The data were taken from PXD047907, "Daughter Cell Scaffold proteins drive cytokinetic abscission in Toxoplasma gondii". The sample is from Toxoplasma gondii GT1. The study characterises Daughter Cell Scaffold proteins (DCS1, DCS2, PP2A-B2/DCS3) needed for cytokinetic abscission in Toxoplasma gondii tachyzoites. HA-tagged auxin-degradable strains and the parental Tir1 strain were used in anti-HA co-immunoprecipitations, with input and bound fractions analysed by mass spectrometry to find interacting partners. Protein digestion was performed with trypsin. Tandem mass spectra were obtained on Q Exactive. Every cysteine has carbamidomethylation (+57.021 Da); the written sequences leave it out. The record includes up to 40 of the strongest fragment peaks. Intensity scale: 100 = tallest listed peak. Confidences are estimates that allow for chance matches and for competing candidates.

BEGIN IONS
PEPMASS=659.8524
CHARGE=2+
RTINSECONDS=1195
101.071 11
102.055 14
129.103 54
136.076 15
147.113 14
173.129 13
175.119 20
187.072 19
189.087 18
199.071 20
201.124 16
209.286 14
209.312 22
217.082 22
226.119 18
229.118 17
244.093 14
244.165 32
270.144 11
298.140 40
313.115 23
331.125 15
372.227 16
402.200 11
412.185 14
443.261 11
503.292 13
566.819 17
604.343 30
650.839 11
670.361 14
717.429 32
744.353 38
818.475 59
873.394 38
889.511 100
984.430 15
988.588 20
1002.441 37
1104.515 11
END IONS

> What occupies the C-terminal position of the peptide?
Residue: lysine (K).

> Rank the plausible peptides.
{"ADGSVATLTAERK": "almost certain, 99%"}

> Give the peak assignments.
889.511 = y8 | 818.475 = y7 | 129.103 = y1-H2O | 717.429 = y6 | 604.343 = y5 | 313.115 = b4-H2O | 988.588 = y9 | 187.072 = b2 | 566.819 = y11²⁺ | 331.125 = b4 | 147.113 = y1 | 412.185 = b5-H2O | 102.055 = imm E | 244.093 = b3 | 503.292 = y4

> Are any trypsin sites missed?
1 left uncut: after R12.

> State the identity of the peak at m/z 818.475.
Ion y7 is the peak at m/z 818.475: the last 7 residues (TLTAERK), charge 1+.

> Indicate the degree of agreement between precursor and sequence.
The error is +1.1 ppm, given a calculated m/z of 659.8517.